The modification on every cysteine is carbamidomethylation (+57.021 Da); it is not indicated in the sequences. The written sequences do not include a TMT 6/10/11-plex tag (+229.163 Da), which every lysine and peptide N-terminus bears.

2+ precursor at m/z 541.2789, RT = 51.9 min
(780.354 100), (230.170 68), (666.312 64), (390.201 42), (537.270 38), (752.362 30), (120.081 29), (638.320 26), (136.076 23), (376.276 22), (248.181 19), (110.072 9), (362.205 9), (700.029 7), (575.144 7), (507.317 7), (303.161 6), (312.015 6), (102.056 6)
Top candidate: CFENVLA (80%) or another sequence or form (20%)
Neutral mass: 1080.543 Da
Fragment annotation: 102.056 [immonium E]; 120.081 [immonium F]; 230.170 [whole tag]; 362.205 [a1]; 390.201 [b1]; 537.270 [b2]; 638.320 [a3]; 666.312 [b3]; 752.362 [a4]; 780.354 [b4]

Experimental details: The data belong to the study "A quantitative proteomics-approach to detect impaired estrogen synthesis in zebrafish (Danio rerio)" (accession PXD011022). Sampled organism(s): Danio rerio. Digestion was done with trypsin. Run on Q Exactive.